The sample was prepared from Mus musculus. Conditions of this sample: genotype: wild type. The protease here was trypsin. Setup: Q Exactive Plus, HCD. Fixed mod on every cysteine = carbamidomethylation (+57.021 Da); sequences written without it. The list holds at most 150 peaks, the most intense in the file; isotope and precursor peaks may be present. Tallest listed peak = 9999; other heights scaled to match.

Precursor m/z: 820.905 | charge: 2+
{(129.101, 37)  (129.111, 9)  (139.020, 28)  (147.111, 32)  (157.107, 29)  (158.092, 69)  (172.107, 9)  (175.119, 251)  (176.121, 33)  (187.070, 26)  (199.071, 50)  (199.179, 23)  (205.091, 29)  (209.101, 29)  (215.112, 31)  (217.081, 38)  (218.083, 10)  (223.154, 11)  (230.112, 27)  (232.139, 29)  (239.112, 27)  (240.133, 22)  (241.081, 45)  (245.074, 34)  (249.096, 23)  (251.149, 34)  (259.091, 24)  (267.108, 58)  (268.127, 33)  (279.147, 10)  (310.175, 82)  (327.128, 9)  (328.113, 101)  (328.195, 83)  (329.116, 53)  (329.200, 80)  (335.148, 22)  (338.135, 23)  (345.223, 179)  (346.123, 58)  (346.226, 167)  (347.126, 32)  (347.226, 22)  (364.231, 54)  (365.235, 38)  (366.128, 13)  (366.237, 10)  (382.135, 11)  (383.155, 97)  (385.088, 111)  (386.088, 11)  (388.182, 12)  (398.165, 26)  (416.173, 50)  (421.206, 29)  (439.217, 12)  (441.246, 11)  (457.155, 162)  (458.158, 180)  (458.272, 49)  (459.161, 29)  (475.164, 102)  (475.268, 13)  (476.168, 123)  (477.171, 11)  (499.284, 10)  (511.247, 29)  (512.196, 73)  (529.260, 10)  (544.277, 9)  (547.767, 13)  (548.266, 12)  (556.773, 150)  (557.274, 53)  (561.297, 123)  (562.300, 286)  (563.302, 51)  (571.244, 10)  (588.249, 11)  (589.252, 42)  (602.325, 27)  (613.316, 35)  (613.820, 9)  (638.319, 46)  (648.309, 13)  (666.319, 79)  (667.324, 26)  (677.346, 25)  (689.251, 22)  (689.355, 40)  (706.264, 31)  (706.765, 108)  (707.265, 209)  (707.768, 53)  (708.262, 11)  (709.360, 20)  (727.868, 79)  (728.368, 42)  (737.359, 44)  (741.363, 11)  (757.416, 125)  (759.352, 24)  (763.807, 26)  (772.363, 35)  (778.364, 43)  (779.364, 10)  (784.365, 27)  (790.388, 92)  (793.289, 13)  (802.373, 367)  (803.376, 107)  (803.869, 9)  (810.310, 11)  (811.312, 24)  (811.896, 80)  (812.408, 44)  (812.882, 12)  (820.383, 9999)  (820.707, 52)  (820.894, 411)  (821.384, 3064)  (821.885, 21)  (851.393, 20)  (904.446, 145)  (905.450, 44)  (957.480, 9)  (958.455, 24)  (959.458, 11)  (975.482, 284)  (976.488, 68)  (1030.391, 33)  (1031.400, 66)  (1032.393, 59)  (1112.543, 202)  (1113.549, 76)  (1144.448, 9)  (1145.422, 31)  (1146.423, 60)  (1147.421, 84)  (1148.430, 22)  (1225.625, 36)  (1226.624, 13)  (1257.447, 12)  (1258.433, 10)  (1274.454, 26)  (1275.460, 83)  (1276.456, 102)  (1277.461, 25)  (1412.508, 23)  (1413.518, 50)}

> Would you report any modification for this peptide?
No.

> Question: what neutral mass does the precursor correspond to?
Taking the proton mass 1.00728 off the m/z and then multiplying by 2 gives 1639.795 Da.

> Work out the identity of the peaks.
175.119 y1, 458.272 y4, 602.325 y6, 689.355 y7, 904.446 y9, 975.482 y10, 1112.543 y11, 556.773 y11(2+), 1225.625 y12, 613.316 y12(2+), 677.346 y14(2+), 727.868 y15(2+), 187.070 b2, 416.173 b5, 529.260 b6, 666.319 b7, 737.359 b8, 851.393 b9, 157.107 y1-18, 158.092 y1-17, 441.246 y4-17, 957.480 y10-18, 958.455 y10-17, 547.767 y11-18(2+), 327.128 b4-18, 398.165 b5-18, 511.247 b6-18, 648.309 b7-18, 388.182 a5, 709.360 a8, 811.896 prec-18(2+), 230.112 int TGA, 129.111 R immonium, 176.121 y1+i, 548.266 y11-18(2+)+i, 557.274 y11(2+)+i, 613.820 y12(2+)+i, 667.324 b7+i, 728.368 y15(2+)+i, 905.450 y9+i, 959.458 y10-17+i, 976.488 y10+i, 1113.549 y11+i, 1226.624 y12+i

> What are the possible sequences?
GETGALHANTSGSPSVR, 0.99

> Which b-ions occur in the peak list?
b2, b5, b6, b7, b8 and b9.